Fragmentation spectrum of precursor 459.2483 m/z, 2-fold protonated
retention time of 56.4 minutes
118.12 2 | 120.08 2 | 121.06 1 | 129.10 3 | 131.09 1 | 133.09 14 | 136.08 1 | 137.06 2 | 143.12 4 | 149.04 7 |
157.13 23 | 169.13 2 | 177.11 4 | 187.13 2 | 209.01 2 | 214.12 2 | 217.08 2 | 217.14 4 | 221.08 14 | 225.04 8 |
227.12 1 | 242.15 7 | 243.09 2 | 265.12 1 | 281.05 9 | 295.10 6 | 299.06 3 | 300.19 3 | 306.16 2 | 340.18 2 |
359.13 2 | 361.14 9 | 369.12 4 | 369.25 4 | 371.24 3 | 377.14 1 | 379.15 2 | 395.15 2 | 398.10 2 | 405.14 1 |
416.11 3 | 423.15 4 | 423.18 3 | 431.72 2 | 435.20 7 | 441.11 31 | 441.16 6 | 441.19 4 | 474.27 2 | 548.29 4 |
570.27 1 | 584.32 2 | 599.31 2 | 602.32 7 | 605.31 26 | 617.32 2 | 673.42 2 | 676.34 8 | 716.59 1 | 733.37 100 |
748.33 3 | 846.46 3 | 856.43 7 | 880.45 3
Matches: {"ALGAGIERM": 0.99}
PTMs: none
Chemical formula: C38H68N12O12S
Matched intensity: 45%
Cleavages seen: 7 of 8
Protein: Heterogeneous nuclear ribonucleoprotein M (HNRNPM, P52272)
Organism: Homo sapiens
Assignments: 157.13 [a2], 242.15 [b3], 306.16 [y2], 435.20 [y3], 548.29 [y4], 605.31 [y5], 676.34 [y6], 733.37 [y7], 846.46 [y8]

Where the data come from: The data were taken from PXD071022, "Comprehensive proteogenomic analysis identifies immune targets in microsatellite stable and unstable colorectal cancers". Origin (species): Homo sapiens. Conditions of this sample: material: primary tumor tissue (rectum); clinical group: rectum adenocarcinoma; extract: HLA class I peptides (W6/32 immunoprecipitation). The workflow contained no protease digestion step. For these measurements the instrument was Orbitrap Ascend.